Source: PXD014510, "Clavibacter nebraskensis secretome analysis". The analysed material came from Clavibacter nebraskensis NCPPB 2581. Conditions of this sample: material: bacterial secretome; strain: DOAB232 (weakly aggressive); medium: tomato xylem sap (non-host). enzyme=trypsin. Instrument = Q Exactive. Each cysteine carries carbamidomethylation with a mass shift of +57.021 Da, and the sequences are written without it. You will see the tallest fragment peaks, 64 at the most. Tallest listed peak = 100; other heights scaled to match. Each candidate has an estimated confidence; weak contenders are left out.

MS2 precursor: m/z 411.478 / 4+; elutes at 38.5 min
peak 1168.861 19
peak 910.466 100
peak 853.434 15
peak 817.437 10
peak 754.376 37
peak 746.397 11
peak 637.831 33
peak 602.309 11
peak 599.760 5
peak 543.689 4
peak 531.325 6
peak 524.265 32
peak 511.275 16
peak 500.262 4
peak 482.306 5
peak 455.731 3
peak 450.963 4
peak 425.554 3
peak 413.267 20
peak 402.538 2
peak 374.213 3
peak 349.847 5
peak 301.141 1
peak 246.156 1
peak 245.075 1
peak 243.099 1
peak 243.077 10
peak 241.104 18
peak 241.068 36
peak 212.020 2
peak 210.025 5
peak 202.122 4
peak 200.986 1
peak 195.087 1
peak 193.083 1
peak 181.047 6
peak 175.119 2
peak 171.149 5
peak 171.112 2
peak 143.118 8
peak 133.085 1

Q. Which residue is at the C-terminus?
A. Arginine [R].

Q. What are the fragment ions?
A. y1 at 175.119, y2 at 246.156, y3 at 374.213, y4 at 511.275, y6 at 754.376, y7 at 853.434, y8 at 910.466, y8 2+ at 455.731, y9 2+ at 524.265, y9 3+ at 349.847, y11 2+ at 602.309, y12 2+ at 637.831, y12 3+ at 425.554, b2 at 171.112, a2 at 143.118, int(HG) at 195.087

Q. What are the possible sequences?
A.
#1 GIVVAGVHGVGWHQAR (prob. 99%)

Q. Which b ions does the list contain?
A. b2.

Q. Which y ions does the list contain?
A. y1, y2, y3, y4, y6, y7, y8, y9, y11 and y12.

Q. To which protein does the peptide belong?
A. Dihydrodipicolinate synthase (dapX, A0AAI9EJQ2), residues 83 to 98.

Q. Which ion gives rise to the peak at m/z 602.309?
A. The signal at m/z 602.309 is annotated y11 2+: the last 11 residues (GVHGVGWHQAR), charge 2+.